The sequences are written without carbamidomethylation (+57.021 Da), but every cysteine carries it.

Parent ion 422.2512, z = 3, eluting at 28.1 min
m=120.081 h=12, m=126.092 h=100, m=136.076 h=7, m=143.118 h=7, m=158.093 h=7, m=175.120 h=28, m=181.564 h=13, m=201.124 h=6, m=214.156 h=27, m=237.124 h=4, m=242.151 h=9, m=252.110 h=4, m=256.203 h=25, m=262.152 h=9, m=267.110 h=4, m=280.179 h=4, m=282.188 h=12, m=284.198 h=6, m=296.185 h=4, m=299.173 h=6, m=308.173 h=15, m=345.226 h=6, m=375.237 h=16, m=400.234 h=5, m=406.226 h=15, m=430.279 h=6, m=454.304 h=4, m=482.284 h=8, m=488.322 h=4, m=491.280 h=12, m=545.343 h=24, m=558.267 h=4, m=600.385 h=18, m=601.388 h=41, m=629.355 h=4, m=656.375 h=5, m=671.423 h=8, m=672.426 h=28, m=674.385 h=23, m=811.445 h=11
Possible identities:
* K(ac)IK(ac)HEGLLSR [tentative, 45%]
* K(ac)IK(ac)HEGILSR [tentative, 45%]
Leucine and isoleucine cannot be told apart here.
Interpreted peaks for the leading candidate:
m=120.081 h=12 = unassigned, m=126.092 h=100 = immonium K(ac)-NH3, m=136.076 h=7 = unassigned, m=143.118 h=7 = a(1), m=158.093 h=7 = y(1)-NH3, m=175.120 h=28 = y(1), m=181.564 h=13 = unassigned, m=201.124 h=6 = unassigned, m=214.156 h=27 = unassigned, m=237.124 h=4 = unassigned, m=242.151 h=9 = unassigned, m=252.110 h=4 = unassigned, m=256.203 h=25 = a(2), m=262.152 h=9 = y(2), m=267.110 h=4 = unassigned, m=280.179 h=4 = unassigned, m=282.188 h=12 = unassigned, m=284.198 h=6 = b(2), m=296.185 h=4 = b(4)++, m=299.173 h=6 = unassigned, m=308.173 h=15 = unassigned, m=345.226 h=6 = unassigned, m=375.237 h=16 = y(3), m=400.234 h=5 = unassigned, m=406.226 h=15 = y(7)++, m=430.279 h=6 = unassigned, m=454.304 h=4 = b(3), m=482.284 h=8 = unassigned, m=488.322 h=4 = y(4), m=491.280 h=12 = y(8)++, m=545.343 h=24 = y(5), m=558.267 h=4 = unassigned, m=600.385 h=18 = unassigned, m=601.388 h=41 = unassigned, m=629.355 h=4 = unassigned, m=656.375 h=5 = y(6)-H2O, m=671.423 h=8 = unassigned, m=672.426 h=28 = unassigned, m=674.385 h=23 = y(6), m=811.445 h=11 = y(7)

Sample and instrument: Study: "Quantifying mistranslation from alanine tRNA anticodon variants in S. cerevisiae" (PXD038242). The sample was taken from Saccharomyces cerevisiae. Sample details: material: cells; medium: medium lacking leucine and uracil. Enzyme used for proteolysis: trypsin. Spectra were recorded on Orbitrap Eclipse using HCD fragmentation.